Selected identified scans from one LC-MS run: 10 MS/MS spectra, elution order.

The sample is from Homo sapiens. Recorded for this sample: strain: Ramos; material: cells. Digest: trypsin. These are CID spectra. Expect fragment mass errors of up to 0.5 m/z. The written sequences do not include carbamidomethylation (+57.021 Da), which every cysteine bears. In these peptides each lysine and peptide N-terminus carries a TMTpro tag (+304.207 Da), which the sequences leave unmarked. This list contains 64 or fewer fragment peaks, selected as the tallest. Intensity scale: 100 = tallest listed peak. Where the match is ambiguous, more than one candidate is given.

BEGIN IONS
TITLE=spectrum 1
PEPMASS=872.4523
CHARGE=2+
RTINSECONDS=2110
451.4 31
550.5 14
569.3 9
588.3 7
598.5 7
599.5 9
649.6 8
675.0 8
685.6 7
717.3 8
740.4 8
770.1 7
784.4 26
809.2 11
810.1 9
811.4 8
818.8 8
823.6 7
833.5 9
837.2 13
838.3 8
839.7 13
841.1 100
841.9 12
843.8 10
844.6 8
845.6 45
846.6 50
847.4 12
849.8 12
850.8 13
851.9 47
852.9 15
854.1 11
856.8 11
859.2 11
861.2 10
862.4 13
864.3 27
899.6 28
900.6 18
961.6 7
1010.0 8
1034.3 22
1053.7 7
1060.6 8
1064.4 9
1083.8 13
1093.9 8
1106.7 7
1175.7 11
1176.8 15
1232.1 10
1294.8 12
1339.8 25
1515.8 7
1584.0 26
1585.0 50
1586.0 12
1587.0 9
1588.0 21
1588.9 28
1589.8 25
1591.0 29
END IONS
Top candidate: TYSQDCSFK
Match probability: 0.90
Mods: only the fixed ones | Protein: Protein polybromo-1 (PBRM1, Q86U86) | Protein's organism: Homo sapiens | Neutral mass: 1742.890 Da
Fragment matches: 451.4 y1 | 569.3 b2 | 588.3 y7²⁺ | 598.5 y2 | 685.6 y3 | 784.4 b4 | 845.6 y4 | 864.3 precursor-NH3²⁺ | 899.6 b5 | 900.6 b5+i | 1175.7 y7

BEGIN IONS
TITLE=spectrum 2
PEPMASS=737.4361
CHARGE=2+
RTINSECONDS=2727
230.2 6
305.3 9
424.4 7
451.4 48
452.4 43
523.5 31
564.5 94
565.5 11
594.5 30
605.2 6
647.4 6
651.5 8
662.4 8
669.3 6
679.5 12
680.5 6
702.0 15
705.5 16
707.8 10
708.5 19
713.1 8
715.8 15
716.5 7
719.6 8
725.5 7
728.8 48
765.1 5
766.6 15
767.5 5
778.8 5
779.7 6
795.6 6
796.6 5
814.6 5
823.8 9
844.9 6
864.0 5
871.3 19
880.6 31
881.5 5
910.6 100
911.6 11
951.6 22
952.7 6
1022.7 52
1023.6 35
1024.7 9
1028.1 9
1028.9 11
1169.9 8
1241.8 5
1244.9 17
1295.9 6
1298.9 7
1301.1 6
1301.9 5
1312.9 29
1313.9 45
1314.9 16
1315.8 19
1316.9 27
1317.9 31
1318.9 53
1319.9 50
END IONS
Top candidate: FAANSDLK
Match probability: 0.99
Mods: only the fixed ones | Protein: ADP-dependent glucokinase (ADPGK, Q9BRR6) | Protein's organism: Homo sapiens | Neutral mass: 1472.858 Da
Fragment matches: 424.4 a1 | 451.4 y1 | 523.5 b2 | 564.5 y2 | 565.5 y2+i | 594.5 b3 | 662.4 y3-NH3 | 679.5 y3 | 708.5 b4 | 728.8 precursor-H2O²⁺ | 766.6 y4 | 795.6 b5 | 880.6 y5 | 881.5 y5+i | 910.6 b6 | 911.6 b6+i | 951.6 y6 | 952.7 y6+i | 1022.7 y7

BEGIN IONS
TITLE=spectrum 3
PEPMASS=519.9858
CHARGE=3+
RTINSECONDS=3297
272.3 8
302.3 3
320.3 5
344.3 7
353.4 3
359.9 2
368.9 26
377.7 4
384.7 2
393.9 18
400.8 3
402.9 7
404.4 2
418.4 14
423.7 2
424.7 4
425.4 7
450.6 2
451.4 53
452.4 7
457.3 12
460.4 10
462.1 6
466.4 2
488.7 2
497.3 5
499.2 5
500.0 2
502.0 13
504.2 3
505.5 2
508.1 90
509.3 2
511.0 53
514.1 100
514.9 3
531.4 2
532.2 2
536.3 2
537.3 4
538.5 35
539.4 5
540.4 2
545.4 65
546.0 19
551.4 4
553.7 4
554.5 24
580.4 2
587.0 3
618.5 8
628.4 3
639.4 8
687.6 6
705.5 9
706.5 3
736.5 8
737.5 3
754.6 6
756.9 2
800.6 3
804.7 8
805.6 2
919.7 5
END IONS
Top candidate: VTISVDTSK
Match probability: 0.99
Mods: only the fixed ones | Neutral mass: 1556.936 Da
Fragment matches: 368.9 y4-H2O²⁺ | 393.9 b5-H2O²⁺ | 402.9 b5²⁺ | 404.4 b1 | 418.4 y5-H2O²⁺ | 451.4 y1 | 452.4 y1+i | 460.4 b6²⁺ | 502.0 b7-H2O²⁺ | 505.5 b2 | 511.0 b7²⁺ | 514.1 precursor-H2O³⁺ | 538.5 y2 | 539.4 y2+i | 545.4 b8-H2O²⁺ | 554.5 b8²⁺ | 618.5 b3 | 639.4 y3 | 705.5 b4 | 706.5 b4+i | 736.5 y4-H2O | 737.5 y4-H2O+i | 754.6 y4 | 804.7 b5 | 805.6 b5+i | 919.7 b6

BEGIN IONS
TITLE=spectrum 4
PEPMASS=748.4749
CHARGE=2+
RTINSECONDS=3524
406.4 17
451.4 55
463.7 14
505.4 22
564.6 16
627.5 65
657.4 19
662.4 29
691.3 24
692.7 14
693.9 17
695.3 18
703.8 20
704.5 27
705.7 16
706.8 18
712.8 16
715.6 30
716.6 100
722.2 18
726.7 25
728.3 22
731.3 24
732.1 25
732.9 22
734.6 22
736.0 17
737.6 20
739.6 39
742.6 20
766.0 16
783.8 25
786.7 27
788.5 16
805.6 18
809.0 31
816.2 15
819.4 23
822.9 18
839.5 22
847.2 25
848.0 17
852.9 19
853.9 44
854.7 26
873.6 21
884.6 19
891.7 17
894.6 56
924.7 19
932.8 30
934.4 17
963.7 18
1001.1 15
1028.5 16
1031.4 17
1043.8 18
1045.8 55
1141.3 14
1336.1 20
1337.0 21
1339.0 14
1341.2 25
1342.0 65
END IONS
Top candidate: TVGEQLLK
Match probability: 0.99
Mods: only the fixed ones | Protein: Guanine nucleotide exchange factor subunit RIC1 (RIC1, Q4ADV7) | Protein's organism: Homo sapiens | Neutral mass: 1494.935 Da
Fragment matches: 406.4 b1 | 451.4 y1 | 505.4 b2 | 564.6 y2 | 691.3 b4 | 739.6 precursor-H2O²⁺ | 805.6 y4 | 819.4 b5 | 1045.8 b7

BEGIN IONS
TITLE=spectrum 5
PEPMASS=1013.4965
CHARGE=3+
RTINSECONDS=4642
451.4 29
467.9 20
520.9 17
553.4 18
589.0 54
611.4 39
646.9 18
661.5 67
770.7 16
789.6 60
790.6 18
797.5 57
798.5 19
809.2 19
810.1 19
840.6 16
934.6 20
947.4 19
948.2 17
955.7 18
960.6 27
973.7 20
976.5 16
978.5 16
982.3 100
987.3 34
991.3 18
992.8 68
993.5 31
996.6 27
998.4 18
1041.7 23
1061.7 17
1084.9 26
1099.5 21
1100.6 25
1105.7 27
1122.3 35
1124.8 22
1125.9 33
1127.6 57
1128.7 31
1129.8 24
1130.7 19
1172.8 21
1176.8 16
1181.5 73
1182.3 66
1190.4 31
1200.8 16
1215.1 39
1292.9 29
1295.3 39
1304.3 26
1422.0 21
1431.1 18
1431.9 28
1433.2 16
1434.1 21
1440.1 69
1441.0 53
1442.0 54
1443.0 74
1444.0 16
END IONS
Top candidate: QLDQPTAAYEYYDAGNHWCK
Match probability: 0.99
Mods: only the fixed ones | Protein: Zinc finger protein 318 (ZNF318, Q5VUA4) | Protein's organism: Homo sapiens | Neutral mass: 3037.468 Da
Fragment matches: 451.4 y1 | 467.9 y4²⁺ | 553.4 y6²⁺ | 589.0 y7²⁺ | 611.4 y2 | 661.5 b3 | 789.6 b4 | 790.6 b4+i | 797.5 y3 | 798.5 y3+i | 934.6 y4 | 955.7 y12²⁺ | 987.3 b15-H2O²⁺ | 991.3 y13²⁺ | 1041.7 b7-NH3 | 1105.7 y6 | 1125.9 y16²⁺ | 1176.8 y7 | 1292.9 b9

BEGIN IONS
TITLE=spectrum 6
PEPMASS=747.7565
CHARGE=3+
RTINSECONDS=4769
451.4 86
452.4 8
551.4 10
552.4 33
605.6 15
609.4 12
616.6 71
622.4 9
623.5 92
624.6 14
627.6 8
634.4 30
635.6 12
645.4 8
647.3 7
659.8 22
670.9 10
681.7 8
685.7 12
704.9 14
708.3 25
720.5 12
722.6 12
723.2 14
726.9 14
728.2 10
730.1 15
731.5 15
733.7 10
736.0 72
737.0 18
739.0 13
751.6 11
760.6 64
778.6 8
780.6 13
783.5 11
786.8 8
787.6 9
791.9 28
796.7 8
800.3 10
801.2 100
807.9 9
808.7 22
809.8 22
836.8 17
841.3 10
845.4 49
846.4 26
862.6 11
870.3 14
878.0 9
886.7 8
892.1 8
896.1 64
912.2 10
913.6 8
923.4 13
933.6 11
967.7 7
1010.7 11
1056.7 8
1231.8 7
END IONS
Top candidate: SLEPMAGQLSNSVATK
Match probability: 0.99
Mods: only the fixed ones | Protein: Enhancer of mRNA-decapping protein 4 (EDC4, Q6P2E9) | Protein's organism: Homo sapiens | Neutral mass: 2240.248 Da
Fragment matches: 451.4 y1 | 452.4 y1+i | 552.4 y2 | 616.6 b9²⁺ | 623.5 y3 | 624.6 y3+i | 634.4 b3 | 635.6 b3+i | 722.6 y4 | 731.5 b4 | 751.6 b12-H2O²⁺ | 760.6 b12²⁺ | 801.2 b13-H2O²⁺ | 845.4 b14²⁺ | 862.6 b5 | 896.1 b15²⁺ | 933.6 b6 | 1010.7 y7 | 1231.8 b9

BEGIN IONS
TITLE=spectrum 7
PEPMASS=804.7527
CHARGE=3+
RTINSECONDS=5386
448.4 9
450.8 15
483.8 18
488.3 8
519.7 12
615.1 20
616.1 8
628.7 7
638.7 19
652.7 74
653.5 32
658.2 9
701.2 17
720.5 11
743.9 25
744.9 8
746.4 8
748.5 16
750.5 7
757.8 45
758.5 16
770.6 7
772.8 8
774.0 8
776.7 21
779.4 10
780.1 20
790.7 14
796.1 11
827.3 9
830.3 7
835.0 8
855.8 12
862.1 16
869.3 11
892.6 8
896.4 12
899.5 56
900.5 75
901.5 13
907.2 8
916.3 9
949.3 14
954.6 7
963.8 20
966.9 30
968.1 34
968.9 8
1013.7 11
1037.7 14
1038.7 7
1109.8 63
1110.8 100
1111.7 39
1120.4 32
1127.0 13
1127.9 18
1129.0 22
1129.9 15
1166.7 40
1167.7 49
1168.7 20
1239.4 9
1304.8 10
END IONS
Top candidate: WEQFAAEHPLPGSGLPTDR
Match probability: 0.99
Mods: only the fixed ones | Protein: Serine/threonine-protein kinase D2 (PRKD2, Q9BZL6) | Protein's organism: Homo sapiens | Neutral mass: 2411.236 Da
Fragment matches: 488.3 y4 | 652.7 b8²⁺ | 658.2 y6 | 701.2 b9²⁺ | 720.5 a3 | 748.5 b3 | 750.5 y15-H2O²⁺ | 757.8 b10²⁺ | 869.3 b13-H2O²⁺ | 899.5 y9 | 1037.7 b6 | 1038.7 b6+i | 1109.8 y11 | 1110.8 b18-H2O²⁺ | 1166.7 b7

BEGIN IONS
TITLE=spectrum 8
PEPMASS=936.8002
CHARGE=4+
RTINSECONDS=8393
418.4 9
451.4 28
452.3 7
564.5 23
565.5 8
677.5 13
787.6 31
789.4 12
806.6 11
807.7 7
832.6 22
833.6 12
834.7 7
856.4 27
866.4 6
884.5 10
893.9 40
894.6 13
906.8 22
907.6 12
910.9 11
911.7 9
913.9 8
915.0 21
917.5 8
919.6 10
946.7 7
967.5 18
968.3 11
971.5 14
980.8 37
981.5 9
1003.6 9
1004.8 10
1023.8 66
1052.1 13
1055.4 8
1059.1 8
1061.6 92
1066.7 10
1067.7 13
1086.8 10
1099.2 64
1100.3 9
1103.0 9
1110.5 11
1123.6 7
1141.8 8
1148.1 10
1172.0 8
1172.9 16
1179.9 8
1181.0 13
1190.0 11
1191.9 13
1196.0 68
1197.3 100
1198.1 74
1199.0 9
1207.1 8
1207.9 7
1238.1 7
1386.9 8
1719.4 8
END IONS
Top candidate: IASQELGPAVDKDKEALMEEILK
Match probability: 0.99
Mods: only the fixed ones | Protein: Protein bicaudal D homolog 2 (BICD2, Q8TD16) | Protein's organism: Homo sapiens | Neutral mass: 3743.172 Da
Fragment matches: 418.4 b1 | 451.4 y1 | 452.3 y1+i | 564.5 y2 | 565.5 y2+i | 677.5 y3 | 787.6 y12³⁺ | 789.4 b14³⁺ or y4-NH3 | 806.6 y4 | 807.7 y4+i | 893.9 b17³⁺ | 906.8 y10²⁺ | 917.5 y5-H2O | 946.7 b6 | 967.5 b13²⁺ | 971.5 y18³⁺ | 1003.6 b7 | 1066.7 y6 | 1179.9 y7 or y12²⁺ | 1238.1 y13²⁺

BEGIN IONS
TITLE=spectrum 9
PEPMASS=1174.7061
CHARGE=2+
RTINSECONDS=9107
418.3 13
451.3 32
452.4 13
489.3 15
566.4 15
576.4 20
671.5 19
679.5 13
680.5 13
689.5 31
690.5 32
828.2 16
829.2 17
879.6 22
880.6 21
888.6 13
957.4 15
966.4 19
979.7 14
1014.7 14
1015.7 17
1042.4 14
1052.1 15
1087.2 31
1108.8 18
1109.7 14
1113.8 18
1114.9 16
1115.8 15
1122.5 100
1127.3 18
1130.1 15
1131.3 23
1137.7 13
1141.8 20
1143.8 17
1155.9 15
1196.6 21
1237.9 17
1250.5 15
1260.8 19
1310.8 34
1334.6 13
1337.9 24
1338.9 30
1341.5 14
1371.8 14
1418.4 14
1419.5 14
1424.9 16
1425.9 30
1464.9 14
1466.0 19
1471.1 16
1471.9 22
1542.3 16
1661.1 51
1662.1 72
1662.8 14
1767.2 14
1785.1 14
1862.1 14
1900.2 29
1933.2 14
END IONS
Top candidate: IASLPVEVQEVSLLDK
Match probability: 0.90
Mods: only the fixed ones | Protein: Regulation of nuclear pre-mRNA domain-containing protein 1A (RPRD1A, Q96P16) | Protein's organism: Homo sapiens | Neutral mass: 2347.398 Da
Fragment matches: 418.3 b1 | 451.3 y1 | 452.4 y1+i | 489.3 b2 | 566.4 y2 | 576.4 b3 | 671.5 b4-H2O | 679.5 y3 | 689.5 b4 | 879.6 y5 | 1014.7 b7 | 1113.8 b8 | 1114.9 b8+i

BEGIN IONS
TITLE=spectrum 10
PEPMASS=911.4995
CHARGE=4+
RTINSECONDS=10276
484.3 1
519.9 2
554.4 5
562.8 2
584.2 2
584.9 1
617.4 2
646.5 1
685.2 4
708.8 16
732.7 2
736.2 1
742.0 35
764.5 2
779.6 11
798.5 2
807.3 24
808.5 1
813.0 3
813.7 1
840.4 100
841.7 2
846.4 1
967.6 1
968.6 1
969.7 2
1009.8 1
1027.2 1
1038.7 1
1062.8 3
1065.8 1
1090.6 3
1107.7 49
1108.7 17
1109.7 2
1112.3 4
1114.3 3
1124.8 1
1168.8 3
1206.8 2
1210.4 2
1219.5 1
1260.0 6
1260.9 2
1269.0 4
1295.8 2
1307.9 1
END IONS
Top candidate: SLAEDFAEQPIKDAVITVPVFFNQAER
Match probability: 0.90
Mods: only the fixed ones | Protein: Hypoxia up-regulated protein 1 (HYOU1, Q9Y4L1) | Protein's organism: Homo sapiens | Neutral mass: 3641.969 Da
Fragment matches: 519.9 b7²⁺ | 554.4 y9²⁺ | 764.5 y6 | 969.7 b12²⁺ | 1062.8 b14²⁺ | 1090.6 y9-NH3 | 1107.7 y9 | 1108.7 y9+i | 1112.3 b15²⁺ | 1168.8 b16²⁺ | 1210.4 b17-H2O²⁺ | 1260.0 b18-H2O²⁺ | 1269.0 b18²⁺